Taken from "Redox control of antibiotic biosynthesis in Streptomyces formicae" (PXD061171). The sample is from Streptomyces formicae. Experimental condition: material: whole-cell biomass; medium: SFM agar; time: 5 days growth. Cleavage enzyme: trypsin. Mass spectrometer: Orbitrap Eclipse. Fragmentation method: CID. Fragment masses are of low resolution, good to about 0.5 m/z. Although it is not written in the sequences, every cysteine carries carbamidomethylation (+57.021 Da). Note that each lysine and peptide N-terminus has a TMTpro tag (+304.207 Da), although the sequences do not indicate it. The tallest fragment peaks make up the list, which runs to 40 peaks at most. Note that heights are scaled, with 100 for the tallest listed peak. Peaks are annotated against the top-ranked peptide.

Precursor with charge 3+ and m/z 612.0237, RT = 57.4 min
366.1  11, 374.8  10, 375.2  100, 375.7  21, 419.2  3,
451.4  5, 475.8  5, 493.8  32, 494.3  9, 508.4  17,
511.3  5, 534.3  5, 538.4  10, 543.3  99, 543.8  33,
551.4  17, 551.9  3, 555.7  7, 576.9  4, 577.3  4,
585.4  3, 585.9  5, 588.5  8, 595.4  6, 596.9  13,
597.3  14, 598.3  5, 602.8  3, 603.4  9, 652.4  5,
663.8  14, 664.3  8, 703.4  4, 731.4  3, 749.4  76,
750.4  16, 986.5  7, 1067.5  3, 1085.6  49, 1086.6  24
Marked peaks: 375.2 is y5(2+); 451.4 is y1; 493.8 is b7(2+); 508.4 is y2; 534.3 is b8-18(2+); 543.3 is b8(2+); 577.3 is y3-18; 595.4 is y3; 652.4 is y4; 663.8 is b11(2+); 703.4 is b4; 731.4 is y5-18; 749.4 is y5; 750.4 is y5+i; 986.5 is b7; 1067.5 is b8-18; 1085.6 is b8; 1086.6 is b8+i
Likeliest peptide: VTPTPDAVPGSGK
Conf.: 99%
Mods: only the fixed ones
Formula: C69[13C]14H138N16[15N]4O25
Calculated mass: 1833.0493 Da
Mass error: -0.0 ppm
Bonds covered: 7 of 12
Protein: Putative secreted alkaline phosphatase (KY5_2046, A0A291Q6J6)
Location: 46-58
Precursor neutral mass: 1833.049 Da
Residues the ladder does not order: V1-T4, P5-A7